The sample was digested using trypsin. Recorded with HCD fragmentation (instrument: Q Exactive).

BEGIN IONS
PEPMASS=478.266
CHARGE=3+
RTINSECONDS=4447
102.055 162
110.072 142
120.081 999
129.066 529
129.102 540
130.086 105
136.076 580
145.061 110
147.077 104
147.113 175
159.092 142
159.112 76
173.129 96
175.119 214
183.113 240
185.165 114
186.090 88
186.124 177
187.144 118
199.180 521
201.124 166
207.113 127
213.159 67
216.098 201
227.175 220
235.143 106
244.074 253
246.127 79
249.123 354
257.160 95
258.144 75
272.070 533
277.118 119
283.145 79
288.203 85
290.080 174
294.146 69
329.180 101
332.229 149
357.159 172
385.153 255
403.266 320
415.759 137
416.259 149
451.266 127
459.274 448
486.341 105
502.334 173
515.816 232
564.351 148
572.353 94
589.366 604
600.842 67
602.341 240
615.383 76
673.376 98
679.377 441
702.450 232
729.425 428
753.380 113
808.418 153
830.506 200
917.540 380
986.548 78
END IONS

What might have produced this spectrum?
  EC[Carbamidomethyl]ILSGALSVAGKK: 0.99

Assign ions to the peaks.
m/z 147.113: y1 +K
m/z 332.229: y3 +GK
m/z 403.266: y4 +A
m/z 502.334: y5 +V
m/z 589.366: y6 +S
m/z 702.450: y7 +L
m/z 830.506: y9 +GA
m/z 415.759: y9++
m/z 917.540: y10 +S
m/z 459.274: y10++
m/z 515.816: y11++ +L
m/z 572.353: y12++ +I
m/z 290.080: b2 +EC[Carbamidomethyl]
m/z 129.102: y1-H2O
m/z 130.086: y1-NH3
m/z 272.070: b2-H2O
m/z 385.153: b3-H2O
m/z 102.055: a1
m/z 216.098: internal SGA
m/z 257.160: internal AGK
m/z 258.144: internal LSG
m/z 329.180: internal LSGA

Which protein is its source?
Rab GDP dissociation inhibitor (NEMVEDRAFT_v1g163393, A7RW44), residues 16 to 29.

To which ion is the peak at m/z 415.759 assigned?
That's y9++ at m/z 415.759, in other words the last 9 residues (GALSVAGKK), charge 2+.

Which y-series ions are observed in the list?
y1, y3, y4, y5, y6, y7, y9, y10, y11 and y12.

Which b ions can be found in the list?
b2.